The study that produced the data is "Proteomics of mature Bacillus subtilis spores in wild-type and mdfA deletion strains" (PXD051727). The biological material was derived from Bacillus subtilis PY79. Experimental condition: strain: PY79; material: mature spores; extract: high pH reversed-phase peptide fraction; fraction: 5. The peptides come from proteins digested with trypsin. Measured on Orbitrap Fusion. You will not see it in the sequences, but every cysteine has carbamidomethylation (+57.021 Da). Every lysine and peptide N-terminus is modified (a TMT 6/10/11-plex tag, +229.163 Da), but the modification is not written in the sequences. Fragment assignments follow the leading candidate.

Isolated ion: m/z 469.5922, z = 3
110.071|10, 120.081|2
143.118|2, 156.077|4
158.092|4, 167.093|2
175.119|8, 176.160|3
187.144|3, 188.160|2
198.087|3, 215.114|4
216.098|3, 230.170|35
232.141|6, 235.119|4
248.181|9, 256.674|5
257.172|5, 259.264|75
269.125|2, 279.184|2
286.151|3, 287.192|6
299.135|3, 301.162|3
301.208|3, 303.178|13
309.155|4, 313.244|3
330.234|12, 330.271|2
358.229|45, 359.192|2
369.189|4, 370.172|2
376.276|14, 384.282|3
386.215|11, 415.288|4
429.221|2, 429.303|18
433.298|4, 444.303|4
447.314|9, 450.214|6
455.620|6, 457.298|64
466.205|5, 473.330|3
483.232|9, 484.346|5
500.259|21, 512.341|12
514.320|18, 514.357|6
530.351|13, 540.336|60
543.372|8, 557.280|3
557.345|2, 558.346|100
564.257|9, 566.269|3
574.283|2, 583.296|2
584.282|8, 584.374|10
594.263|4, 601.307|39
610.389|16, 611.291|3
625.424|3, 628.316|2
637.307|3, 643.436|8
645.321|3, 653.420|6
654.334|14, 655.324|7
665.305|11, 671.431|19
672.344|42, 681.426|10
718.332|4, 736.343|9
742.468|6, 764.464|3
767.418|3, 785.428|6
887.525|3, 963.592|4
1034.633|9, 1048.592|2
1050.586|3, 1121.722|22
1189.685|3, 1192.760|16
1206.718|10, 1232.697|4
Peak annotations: 158.09 (y1-NH3+) | 175.12 (y1+) | 215.11 (y2-NH3+) | 230.17 (tag ion) | 232.14 (y2+) | 286.15 (y3-NH3+) | 287.19 (b1+) | 303.18 (y3+) | 330.23 (a2+) | 358.23 (b2+) | 386.22 (y4-CH4SO+) | 429.30 (a3+) | 450.21 (y4+) | 457.30 (b3+) | 500.26 (y5-CH4SO+) | 530.35 (a4+) | 540.34 (b4-H2O+) | 558.35 (b4+) | 564.26 (y5+) | 601.31 (y6-CH4SO+) | 643.44 (a5+) | 653.42 (b5-H2O+) | 665.31 (y6+) | 671.43 (b5+) | 672.34 (y7-CH4SO+) | 718.33 (y7-H2O+) | 736.34 (y7+) | 742.47 (b6+) | 785.43 (y8-CH4SO+)
Peptide call: GAVTIATNM(+15.99)AGR (confidence 0.99)
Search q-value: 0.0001; Protein match: Protein translocase subunit SecA (secA, P28366)